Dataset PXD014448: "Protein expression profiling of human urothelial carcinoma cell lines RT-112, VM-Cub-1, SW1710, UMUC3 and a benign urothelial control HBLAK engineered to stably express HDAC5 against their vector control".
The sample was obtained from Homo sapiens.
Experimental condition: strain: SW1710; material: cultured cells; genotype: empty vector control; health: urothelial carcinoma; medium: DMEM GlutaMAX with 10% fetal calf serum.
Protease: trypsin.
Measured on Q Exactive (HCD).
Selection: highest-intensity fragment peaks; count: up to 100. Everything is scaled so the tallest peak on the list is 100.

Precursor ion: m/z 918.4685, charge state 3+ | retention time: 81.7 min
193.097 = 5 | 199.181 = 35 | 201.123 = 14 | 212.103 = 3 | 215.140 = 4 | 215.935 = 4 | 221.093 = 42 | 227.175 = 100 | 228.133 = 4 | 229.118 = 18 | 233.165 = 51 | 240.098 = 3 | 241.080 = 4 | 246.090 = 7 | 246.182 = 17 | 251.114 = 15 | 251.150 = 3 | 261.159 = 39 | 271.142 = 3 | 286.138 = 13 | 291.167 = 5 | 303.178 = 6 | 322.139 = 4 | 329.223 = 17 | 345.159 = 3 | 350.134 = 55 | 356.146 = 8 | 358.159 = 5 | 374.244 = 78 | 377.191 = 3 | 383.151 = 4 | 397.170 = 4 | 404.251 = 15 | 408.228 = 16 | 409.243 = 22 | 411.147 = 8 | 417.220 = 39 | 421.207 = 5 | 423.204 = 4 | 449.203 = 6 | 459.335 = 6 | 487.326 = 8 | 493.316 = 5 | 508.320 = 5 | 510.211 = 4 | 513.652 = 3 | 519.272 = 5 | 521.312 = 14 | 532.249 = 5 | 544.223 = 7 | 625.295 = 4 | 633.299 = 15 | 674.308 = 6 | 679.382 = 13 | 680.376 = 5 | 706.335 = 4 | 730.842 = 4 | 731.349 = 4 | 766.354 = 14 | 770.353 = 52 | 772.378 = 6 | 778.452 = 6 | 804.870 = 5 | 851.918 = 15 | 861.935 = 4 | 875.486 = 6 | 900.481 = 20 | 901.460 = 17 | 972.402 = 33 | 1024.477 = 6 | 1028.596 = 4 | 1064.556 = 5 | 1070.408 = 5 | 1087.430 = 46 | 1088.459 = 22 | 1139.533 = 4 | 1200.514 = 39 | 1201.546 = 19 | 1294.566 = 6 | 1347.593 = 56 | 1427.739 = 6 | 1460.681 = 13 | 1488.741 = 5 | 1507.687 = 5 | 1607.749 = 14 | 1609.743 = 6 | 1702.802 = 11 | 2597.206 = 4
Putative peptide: TAAESFKGKILFIFIDSDHTDNQR (0.90)
Molecular formula: C123H189N33O39 | Calculated monoisotopic mass: 2752.3820 Da | Cleavages seen: 11 of 23 | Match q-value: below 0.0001 | Source protein: Protein disulfide-isomerase (P4HB, P07237) | Protein's organism: Homo sapiens | Neutral mass: 2752.384 Da
Fragment assignments: y2 = 303.178 | y3 = 417.220 | y4 = 532.249 | y5 = 633.299 | y6 = 770.353 | y8 = 972.402 | y9 = 1087.430 | y9++ = 544.223 | y10 = 1200.514 | y11 = 1347.593 | y11++ = 674.308 | y12 = 1460.681 | y12++ = 730.842 | y13 = 1607.749 | y9-NH3 = 1070.408 | y14-H2O = 1702.802 | y14-H2O++ = 851.918 | int ILF = 374.244 | int FIF = 408.228 | int ILFI = 487.326 | int LFIF = 521.312 | y12++ 13C = 731.349